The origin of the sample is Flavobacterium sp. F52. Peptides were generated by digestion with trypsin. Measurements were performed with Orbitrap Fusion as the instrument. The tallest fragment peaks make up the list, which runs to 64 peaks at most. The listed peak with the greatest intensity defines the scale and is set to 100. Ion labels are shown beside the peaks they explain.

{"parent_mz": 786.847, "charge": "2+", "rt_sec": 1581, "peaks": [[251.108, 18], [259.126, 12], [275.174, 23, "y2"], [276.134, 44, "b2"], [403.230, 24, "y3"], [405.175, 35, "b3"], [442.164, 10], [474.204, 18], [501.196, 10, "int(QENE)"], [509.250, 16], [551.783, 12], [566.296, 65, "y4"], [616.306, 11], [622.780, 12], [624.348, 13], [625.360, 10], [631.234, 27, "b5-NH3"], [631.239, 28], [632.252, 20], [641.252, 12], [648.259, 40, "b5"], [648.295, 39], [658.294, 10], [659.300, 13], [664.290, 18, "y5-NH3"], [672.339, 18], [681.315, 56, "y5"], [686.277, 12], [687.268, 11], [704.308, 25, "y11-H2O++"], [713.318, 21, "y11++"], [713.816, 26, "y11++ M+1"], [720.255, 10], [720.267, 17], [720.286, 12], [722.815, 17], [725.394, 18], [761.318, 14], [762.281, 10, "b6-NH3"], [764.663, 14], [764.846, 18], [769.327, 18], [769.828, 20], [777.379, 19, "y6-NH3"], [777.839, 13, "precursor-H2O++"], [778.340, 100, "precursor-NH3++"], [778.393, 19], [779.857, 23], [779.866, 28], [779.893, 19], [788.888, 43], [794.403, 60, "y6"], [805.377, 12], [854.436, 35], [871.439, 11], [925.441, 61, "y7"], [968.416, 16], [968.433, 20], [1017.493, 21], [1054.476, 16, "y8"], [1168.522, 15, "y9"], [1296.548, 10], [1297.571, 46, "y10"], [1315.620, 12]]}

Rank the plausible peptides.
{"FQENEMLDYQQK": "fairly high"}

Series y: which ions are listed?
y2, y3, y4, y5, y6, y7, y8, y9, y10 and y11.